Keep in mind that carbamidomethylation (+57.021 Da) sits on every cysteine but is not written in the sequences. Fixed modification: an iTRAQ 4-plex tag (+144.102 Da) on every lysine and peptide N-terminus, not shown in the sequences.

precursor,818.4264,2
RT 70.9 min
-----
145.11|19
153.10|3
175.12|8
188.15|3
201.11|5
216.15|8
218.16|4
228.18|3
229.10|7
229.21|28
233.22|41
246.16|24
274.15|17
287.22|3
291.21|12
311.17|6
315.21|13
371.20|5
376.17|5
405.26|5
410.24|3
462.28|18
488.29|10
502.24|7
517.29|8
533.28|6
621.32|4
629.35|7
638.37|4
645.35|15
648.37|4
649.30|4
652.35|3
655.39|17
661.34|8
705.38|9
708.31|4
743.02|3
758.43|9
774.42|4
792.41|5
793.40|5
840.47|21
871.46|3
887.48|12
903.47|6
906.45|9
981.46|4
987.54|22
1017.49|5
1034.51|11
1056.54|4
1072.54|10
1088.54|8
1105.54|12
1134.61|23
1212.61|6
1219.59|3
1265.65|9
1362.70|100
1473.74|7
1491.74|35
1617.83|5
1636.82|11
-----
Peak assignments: 175.12: y1; 246.16: y2; 655.39: y6; 840.47: y8; 987.54: y9; 1134.61: y10; 1265.65: y11; 1362.70: y12; 274.15: b1; 371.20: b2; 502.24: b3; 981.46: b7; 638.37: y6-NH3; 311.17: internal-PVN; 376.17: internal-PMF; 410.24: internal-PVNV; 145.11: cleaved tag
Candidates, best first:
1. EPMFFGQPVNVAR - confident
Elemental formula: C72[13C]3H114N19[15N]O19S | Monoisotopic mass: 1634.8361 Da | Mass error: +1.3 ppm | Explained intensity: 42% | Backbone bonds with an ion: 8 of 12 | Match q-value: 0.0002 | Source protein: ribonucleoside-diphosphate reductase (nrdB, A0AB74EEW0) | Position in protein: 23-35 | Species: Neisseria gonorrhoeae | Precursor neutral mass: 1634.838 Da

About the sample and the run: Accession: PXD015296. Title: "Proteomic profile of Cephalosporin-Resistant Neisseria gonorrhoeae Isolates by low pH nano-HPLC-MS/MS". Organism of origin: Neisseria gonorrhoeae. Conditions of this sample: material: cells; medium: GC agar; time: 20 h growth; extract: whole-cell lysate, tryptic peptides; itraq channels: reference strain ATCC 49226 (114) and three cephalosporin-resistant clinical isolates (115, 116, 117). The proteins were cleaved with trypsin. Acquired on Q Exactive.